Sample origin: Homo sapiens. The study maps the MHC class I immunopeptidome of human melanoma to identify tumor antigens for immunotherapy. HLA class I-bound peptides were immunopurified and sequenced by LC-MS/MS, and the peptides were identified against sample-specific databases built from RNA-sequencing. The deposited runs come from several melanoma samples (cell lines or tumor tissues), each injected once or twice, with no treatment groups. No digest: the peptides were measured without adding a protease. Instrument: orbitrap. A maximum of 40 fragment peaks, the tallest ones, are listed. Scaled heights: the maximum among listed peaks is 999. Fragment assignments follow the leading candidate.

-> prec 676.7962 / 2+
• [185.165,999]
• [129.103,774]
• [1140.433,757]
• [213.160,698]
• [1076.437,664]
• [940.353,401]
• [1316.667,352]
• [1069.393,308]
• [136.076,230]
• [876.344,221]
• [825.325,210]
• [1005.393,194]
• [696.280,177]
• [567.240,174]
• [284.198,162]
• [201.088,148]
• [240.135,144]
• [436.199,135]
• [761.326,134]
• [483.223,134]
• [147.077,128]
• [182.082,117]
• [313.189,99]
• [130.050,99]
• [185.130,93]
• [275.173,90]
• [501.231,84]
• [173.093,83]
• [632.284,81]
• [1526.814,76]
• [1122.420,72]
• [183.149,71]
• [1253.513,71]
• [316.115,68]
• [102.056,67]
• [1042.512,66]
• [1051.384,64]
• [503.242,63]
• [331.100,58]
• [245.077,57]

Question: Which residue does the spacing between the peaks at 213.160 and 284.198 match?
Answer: Taking the difference yields 71.038, in agreement with alanine (A), residue mass 71.037.

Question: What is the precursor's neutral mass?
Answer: Using (m/z − 1.00728) × 2, the mass is 1351.578 Da.

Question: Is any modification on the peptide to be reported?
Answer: Yes, as follows: oxidation on M11.

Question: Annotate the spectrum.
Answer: {"102.06": "imm. E", "173.09": "int AE-CO", "185.13": "int LA", "185.17": "a2", "201.09": "int AE", "213.16": "b2", "245.08": "int ED", "284.20": "b3", "316.12": "int AED", "436.20": "y3", "503.24": "y4-CH4SO", "567.24": "y4", "632.28": "y5-CH4SO", "696.28": "y5", "761.33": "y6-CH4SO", "825.33": "y6", "940.35": "y7", "1005.39": "y8-CH4SO", "1051.38": "y8-H2O", "1069.39": "y8", "1076.44": "y9-CH4SO", "1122.42": "y9-H2O", "1140.43": "y9", "1253.51": "y10"}

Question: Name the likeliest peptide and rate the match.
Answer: VLAEDEEMNRM[Oxidation]
Estimated probability: 90%
Also possible: VLAEDEEM[Oxidation]NRM - 10%
The peaks do not settle the modification site.

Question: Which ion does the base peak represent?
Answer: Peak m/z 185.165 -> a2: the first 2 residues (VL), charge 1+, minus CO.

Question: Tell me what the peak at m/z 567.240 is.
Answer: m/z 567.240, ion y4, the last 4 residues (MNRM), charge 1+.

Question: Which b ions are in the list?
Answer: b2 and b3.

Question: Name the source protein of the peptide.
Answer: Guanine nucleotide-binding protein G(i) subunit alpha-3 (GNAI3, P08754), residues 233 to 243; it is shared, with other genes numbering 2.